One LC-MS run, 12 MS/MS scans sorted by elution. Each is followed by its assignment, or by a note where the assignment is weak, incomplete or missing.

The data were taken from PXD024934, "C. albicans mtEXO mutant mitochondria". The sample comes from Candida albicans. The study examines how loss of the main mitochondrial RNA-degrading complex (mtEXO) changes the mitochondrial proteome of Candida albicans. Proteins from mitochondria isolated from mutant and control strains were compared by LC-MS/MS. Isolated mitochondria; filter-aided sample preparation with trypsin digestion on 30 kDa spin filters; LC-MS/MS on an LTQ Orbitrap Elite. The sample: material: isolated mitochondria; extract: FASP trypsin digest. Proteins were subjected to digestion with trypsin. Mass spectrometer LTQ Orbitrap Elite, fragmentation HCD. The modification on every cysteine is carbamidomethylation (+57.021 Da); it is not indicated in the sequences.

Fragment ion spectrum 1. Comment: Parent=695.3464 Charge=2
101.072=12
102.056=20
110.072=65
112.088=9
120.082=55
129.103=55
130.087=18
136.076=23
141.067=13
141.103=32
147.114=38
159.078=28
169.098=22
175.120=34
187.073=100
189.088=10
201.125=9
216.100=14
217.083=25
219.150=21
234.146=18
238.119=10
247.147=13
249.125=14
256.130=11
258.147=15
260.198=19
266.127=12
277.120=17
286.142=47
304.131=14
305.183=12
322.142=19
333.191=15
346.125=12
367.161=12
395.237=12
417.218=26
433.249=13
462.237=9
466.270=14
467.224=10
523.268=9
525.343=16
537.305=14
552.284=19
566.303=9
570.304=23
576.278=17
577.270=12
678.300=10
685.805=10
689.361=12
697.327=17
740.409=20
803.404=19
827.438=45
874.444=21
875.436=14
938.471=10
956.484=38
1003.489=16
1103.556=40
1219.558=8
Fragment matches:
  101.072 Q immonium
  102.056 E immonium
  110.072 H immonium
  120.082 F immonium
  129.103 y1-H2O
  130.087 y1-NH3
  147.114 y1
  159.078 a2
  187.073 b2
  189.088 int. ES-CO
  217.083 int. ES
  219.150 int. VF-CO
  234.146 y2
  247.147 int. VF
  249.125 int. FE-CO
  258.147 a3
  266.127 int. HQ
  277.120 int. FE
  286.142 b3
  305.183 y3
  333.191 y6-H2O²⁺
  552.284 y10²⁺
  570.304 y5
  740.409 y7
  827.438 y8
  938.471 y9-H2O
  956.484 y9
  1103.556 y10
Match: GEVFESGLHQASK isolated at M+1, 99%
PTMs: none
Bonds covered: 9 of 12
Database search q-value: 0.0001

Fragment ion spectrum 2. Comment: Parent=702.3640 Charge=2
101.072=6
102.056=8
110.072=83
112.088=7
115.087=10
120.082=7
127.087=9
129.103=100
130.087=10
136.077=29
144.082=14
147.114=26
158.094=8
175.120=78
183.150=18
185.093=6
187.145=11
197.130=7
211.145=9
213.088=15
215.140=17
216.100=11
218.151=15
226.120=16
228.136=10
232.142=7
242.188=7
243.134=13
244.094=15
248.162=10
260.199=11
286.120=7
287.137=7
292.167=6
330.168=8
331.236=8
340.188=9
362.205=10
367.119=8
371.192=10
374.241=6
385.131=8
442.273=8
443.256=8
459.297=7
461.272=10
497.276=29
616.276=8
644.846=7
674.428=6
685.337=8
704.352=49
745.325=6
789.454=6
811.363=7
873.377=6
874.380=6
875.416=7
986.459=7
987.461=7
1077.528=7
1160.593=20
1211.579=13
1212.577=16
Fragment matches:
  101.072 Q immonium
  129.103 y1-H2O
  130.087 y1-NH3
  147.114 y1
  218.151 y2
  331.236 y3
  442.273 y4-NH3
  459.297 y4
Match: GDSNNDQLVQIAK isolated at M+2, 70%

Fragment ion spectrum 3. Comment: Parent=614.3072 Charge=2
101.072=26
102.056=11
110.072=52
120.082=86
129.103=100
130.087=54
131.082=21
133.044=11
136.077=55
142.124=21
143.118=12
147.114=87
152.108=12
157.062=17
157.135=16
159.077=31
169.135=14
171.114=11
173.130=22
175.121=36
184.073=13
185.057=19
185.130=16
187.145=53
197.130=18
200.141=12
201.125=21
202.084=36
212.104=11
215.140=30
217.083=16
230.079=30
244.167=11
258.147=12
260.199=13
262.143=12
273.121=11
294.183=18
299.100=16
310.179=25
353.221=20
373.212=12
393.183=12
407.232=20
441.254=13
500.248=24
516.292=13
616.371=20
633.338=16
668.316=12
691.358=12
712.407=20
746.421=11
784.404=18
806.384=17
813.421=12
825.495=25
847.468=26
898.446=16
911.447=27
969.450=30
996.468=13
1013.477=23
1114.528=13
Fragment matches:
  101.072 Q immonium
  120.082 F immonium
  129.103 y1-H2O
  130.087 y1-NH3
  147.114 y1
  187.145 a2
  197.130 b2-H2O
  215.140 b2
  294.183 y2
  441.254 y3
  784.404 y7
  898.446 y8
  1013.477 y9
  1114.528 y10
Match: LTDNGGTQFFK, 99%
PTMs: none
Precursor mass error: +5.4 ppm
Bonds covered: 7 of 10
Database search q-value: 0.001
Specificity: one end was not made by the enzyme

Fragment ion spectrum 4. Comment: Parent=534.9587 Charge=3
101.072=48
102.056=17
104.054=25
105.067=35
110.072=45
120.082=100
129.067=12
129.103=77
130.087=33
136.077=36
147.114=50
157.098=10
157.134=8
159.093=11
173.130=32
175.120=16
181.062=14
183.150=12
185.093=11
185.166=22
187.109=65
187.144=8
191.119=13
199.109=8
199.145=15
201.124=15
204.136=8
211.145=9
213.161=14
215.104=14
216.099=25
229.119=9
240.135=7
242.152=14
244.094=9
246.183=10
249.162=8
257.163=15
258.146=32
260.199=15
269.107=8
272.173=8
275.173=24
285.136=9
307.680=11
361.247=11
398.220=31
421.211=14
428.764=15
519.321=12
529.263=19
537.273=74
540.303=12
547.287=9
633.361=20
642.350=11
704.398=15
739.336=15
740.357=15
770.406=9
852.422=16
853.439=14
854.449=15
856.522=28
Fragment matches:
  101.072 Q immonium
  104.054 M immonium
  110.072 H immonium
  120.082 F immonium
  129.103 y1-H2O
  130.087 y1-NH3
  147.114 y1
  260.199 y2
  361.247 y3
  398.220 b3
  519.321 y5
  529.263 b4
  633.361 y6
  642.350 b5
  704.398 y7
  770.406 b6
Match: LFHMLQQANSATLK isolated at M+1, 99%
PTMs: none
Bonds covered: 10 of 13
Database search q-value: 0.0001

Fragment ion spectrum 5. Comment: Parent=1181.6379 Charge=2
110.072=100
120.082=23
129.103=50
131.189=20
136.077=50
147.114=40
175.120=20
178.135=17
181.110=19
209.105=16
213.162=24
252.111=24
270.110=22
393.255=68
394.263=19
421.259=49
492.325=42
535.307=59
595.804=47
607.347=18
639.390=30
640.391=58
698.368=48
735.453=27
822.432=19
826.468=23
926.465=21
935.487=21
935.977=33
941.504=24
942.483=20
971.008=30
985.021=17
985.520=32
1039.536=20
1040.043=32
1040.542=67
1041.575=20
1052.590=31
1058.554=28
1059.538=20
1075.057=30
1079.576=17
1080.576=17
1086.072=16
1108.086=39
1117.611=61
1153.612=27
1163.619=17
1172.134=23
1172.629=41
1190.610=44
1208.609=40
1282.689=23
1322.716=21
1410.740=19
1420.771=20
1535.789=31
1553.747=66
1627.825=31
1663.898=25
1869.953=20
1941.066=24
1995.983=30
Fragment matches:
  110.072 H immonium
  120.082 F immonium
  129.103 y1-H2O
  136.077 Y immonium
  147.114 y1
  181.110 int. AH-CO
  209.105 int. AH
  213.162 b2
  252.111 int. HN
  393.255 y3
  421.259 b4
  492.325 y4
  535.307 b5
  595.804 y10-H2O²⁺
  607.347 y5
  698.368 b6
  735.453 y6
  826.468 b7
  926.465 b16-H2O²⁺
  935.487 b16²⁺
  941.504 b8
  971.008 y16²⁺
  985.021 b17²⁺
  985.520 b17²⁺ M+1
  1039.536 y17²⁺
  1040.043 y17²⁺ M+1
  1040.542 b9
  1058.554 b18²⁺
  1075.057 y18²⁺
  1079.576 y9
  1080.576 y9 M+1
  1108.086 b19²⁺
  1172.134 precursor-H2O²⁺
  1172.629 precursor-NH3²⁺
  1190.610 y10-H2O
  1208.609 y10
  1282.689 b11
  1410.740 b12
  1420.771 y12
  1535.789 y13
  1663.898 y14
  1869.953 b16
Match: LVAHNYKDVLEQTDKDVFVK isolated at M+1, 99%
PTMs: none
Bonds covered: 17 of 19
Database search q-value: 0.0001

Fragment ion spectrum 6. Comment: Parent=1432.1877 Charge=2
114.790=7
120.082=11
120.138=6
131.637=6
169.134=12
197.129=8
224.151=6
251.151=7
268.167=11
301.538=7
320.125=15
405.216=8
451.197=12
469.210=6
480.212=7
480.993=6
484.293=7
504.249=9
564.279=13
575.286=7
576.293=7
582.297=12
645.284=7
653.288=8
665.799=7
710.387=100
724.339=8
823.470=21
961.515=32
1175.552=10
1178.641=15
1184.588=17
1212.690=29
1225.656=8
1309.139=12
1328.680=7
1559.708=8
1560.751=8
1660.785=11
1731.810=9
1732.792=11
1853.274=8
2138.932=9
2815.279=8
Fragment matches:
  268.167 int. PVA
  451.197 int. PESH
  484.293 y4
  564.279 int. PESHL
  582.297 b7-H2O
  710.387 y6
  823.470 y7
  1175.552 y22²⁺
  1309.139 y25²⁺
  1560.751 y13
  1732.792 y15
Match: ASSPVASGPSTTSATGYDTN[Deamidated]WIPESHLK isolated at M+1, 85%; else ASSPVASGPSTTSATGYDTNWIPESHLK isolated at M+2, 5%
PTMs: deamidation on N20
Bonds covered: 7 of 27

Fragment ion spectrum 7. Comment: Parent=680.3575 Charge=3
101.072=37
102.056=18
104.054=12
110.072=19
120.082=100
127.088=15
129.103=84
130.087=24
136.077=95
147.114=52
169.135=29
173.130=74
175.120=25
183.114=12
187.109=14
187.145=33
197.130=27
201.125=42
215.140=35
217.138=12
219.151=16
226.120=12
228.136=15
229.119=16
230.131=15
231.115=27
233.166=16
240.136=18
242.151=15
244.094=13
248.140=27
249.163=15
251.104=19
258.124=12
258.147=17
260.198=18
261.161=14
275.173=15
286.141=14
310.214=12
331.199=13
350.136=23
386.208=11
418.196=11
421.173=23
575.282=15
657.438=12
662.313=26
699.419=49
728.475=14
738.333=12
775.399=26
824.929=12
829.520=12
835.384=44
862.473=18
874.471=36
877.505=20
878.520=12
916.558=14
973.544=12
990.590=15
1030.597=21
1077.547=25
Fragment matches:
  101.072 a1
  102.056 E immonium
  104.054 M immonium
  120.082 F immonium
  129.103 y1-H2O
  130.087 y1-NH3
  147.114 y1
  248.140 a2
  258.124 b2-H2O
  258.147 y2-NH3
  275.173 y2
  386.208 y3-NH3
  824.929 y14²⁺
  1077.547 y9
Match: QFISLQDKPEGMFIQQK isolated at M+2, 60%

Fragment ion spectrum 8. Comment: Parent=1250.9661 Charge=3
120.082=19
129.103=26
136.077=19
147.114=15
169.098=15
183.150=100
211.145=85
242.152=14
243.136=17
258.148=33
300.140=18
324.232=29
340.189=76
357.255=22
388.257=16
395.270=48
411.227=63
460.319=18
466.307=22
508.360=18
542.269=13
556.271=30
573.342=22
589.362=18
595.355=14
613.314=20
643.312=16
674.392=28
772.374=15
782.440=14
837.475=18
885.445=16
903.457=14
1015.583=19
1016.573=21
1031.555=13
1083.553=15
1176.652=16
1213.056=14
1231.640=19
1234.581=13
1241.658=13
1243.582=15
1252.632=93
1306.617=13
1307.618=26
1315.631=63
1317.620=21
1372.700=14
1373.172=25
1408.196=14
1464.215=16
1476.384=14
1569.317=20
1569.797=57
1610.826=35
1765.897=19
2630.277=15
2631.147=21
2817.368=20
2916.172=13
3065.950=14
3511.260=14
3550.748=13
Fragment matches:
  120.082 F immonium
  129.103 y1-H2O
  136.077 Y immonium
  147.114 y1
  258.148 y2-NH3
  300.140 b3
  324.232 int. PIL
  340.189 int. PLE
  388.257 y3
  395.270 int. APIL
  411.227 int. APLE
  542.269 b5
  573.342 y5
  613.314 b6
  674.392 y6
  1306.617 y22-H2O²⁺
  1315.631 y22²⁺
  1569.317 y27²⁺
  1765.897 y31-NH3²⁺
  2630.277 y22
Match: MAPLEAPILAIPGENNTHQQQQQQFQYTGQLQK isolated at M+1, 90%
PTMs: none
Bonds covered: 8 of 32
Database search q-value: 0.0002

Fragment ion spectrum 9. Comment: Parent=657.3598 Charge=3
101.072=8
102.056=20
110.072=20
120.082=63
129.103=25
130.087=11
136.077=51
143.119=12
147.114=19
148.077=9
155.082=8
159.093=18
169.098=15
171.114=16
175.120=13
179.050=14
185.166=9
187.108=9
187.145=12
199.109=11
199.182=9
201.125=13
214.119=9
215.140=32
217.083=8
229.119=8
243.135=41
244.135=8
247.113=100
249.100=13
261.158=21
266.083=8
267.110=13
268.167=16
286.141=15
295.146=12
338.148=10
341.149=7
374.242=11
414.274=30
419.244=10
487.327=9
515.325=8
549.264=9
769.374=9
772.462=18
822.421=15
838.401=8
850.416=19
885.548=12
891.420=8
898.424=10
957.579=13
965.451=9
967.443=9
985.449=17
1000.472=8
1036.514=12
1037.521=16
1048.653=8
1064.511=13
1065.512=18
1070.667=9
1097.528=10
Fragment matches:
  102.056 E immonium
  129.103 y1-H2O
  130.087 y1-NH3
  147.114 y1
  261.158 y2
  268.167 b3
  374.242 y3
  487.327 y4
  769.374 b8
  772.462 y7
  838.401 b9-H2O
  885.548 y8
  967.443 b10-H2O
  985.449 b10
Match: IPGGEVTDSEVLDGILLNK isolated at M+1, 99%
PTMs: none
Bonds covered: 9 of 18
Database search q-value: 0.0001

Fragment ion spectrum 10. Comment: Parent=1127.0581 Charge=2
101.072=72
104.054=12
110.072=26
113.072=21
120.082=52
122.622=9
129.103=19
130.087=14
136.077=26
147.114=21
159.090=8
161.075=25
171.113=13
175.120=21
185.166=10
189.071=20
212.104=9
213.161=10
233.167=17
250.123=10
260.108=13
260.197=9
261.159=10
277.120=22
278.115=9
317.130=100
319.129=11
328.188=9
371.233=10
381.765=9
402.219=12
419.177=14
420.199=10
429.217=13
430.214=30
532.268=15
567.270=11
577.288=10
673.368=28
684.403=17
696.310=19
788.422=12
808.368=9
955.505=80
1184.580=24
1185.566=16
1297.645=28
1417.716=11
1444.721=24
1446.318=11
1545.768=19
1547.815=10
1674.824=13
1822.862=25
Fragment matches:
  101.072 Q immonium
  104.054 M immonium
  110.072 H immonium
  120.082 F immonium
  129.103 y1-H2O
  130.087 y1-NH3
  147.114 y1
  161.075 a2
  189.071 b2
  233.167 int. LF-CO
  260.108 int. MQ
  260.197 y2
  261.159 int. LF
  277.120 int. FE
  317.130 b3
  371.233 y3-H2O
  402.219 a4
  420.199 int. PANH
  430.214 b4
  567.270 int. PANHF
  577.288 b5
  673.368 y5
  696.310 int. PANHFE
  955.505 y8
  1184.580 y10
  1297.645 y11
  1444.721 y12
  1545.768 y13
  1674.824 y14
Match: GMQLFETFINDPANHFEIK isolated at M+2, 99%
PTMs: none
Bonds covered: 12 of 18
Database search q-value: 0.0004

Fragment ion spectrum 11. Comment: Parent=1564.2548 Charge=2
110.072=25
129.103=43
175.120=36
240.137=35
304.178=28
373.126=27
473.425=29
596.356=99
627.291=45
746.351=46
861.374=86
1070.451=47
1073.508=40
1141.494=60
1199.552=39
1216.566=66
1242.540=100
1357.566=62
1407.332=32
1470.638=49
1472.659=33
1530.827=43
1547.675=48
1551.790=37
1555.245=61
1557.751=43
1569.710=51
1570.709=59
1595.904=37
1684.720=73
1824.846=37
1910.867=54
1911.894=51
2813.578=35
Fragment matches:
  175.120 y1
  240.137 b2-NH3
  627.291 y5
  746.351 b6
  861.374 b7
  1070.451 y9
  1141.494 y10
  1199.552 b10-NH3
  1216.566 b10
  1242.540 y11
  1357.566 y12
  1470.638 y13
  1555.245 precursor-NH3²⁺
  1557.751 b13
  1569.710 y14
  1570.709 y14 M+1
  1684.720 y15
Match: KQCTIDDQQVLLDVLDTAGQEEYSAMR isolated at M+1, 90%
PTMs: only the fixed ones
Bonds covered: 12 of 26
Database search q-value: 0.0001

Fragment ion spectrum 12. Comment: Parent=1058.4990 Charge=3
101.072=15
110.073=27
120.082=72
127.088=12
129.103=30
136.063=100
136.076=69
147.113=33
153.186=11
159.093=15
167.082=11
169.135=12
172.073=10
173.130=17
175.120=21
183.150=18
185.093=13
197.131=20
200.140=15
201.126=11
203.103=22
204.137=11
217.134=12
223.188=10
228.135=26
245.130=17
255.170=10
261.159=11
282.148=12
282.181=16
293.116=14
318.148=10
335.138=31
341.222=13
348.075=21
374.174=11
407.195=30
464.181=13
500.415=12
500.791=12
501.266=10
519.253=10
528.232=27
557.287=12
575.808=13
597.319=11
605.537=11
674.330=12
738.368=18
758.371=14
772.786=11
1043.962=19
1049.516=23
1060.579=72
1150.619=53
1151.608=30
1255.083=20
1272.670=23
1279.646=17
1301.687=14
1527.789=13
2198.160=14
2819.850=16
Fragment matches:
  120.082 F immonium
  129.103 y1-H2O
  136.076 Y immonium
  147.113 y1
  172.073 b2
  318.148 int. SVM
  335.138 b3
  374.174 int. FEP
  464.181 b4
  528.232 int. PLDSD
  575.808 y10²⁺
  738.368 y6
  1150.619 y10
  1279.646 y11
Match: NGYEPLDSDPSVMNLNFEPTTLSFEDIK isolated at M+1, 80%; else NGYEPLDSDPSVMN[Deamidated]LNFEPTTLSFEDIK, 5%